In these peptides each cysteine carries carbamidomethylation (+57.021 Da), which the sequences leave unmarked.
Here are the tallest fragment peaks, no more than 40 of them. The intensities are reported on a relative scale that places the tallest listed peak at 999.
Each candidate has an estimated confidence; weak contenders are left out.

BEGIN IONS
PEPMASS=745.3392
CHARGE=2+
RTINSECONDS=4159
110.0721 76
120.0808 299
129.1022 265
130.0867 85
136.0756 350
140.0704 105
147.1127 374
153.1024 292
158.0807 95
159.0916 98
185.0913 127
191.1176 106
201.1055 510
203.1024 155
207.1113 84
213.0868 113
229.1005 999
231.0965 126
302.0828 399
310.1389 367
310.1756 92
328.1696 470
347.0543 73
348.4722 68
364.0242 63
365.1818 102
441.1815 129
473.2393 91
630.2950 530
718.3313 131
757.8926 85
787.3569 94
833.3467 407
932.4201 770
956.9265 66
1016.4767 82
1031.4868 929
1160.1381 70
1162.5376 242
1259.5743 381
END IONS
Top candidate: ETPMVVDNMYYK (prob. 0.99)
Elemental formula: C66H100N14O21S2 | Calculated mass: 1488.6629 Da | Intensity explained: 76% | Backbone bonds with an ion: 9 of 11 | Order not shown by the fragments: E1-T2, N8-M9
Annotated peaks: y1-H2O at 129.1022 | y1-NH3 at 130.0867 | immonium Y at 136.0756 | y1 at 147.1127 | internal PM-CO at 201.1055 | a2 at 203.1024 | b2-H2O at 213.0868 | internal PM at 229.1005 | b2 at 231.0965 | b3-H2O at 310.1389 | y2 at 310.1756 | internal PMV at 328.1696 | b4-H2O at 441.1815 | y3 at 473.2393 | y10++ at 630.2950 | y5 at 718.3313 | y6 at 833.3467 | y7 at 932.4201 | y8 at 1031.4868 | y9 at 1162.5376 | y10 at 1259.5743

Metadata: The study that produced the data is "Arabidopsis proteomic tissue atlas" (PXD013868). Sample organism: Arabidopsis thaliana. Sample details: strain: Columbia-0; genotype: wild type. enzyme=trypsin. How were the spectra acquired? On Q Exactive HF, using HCD.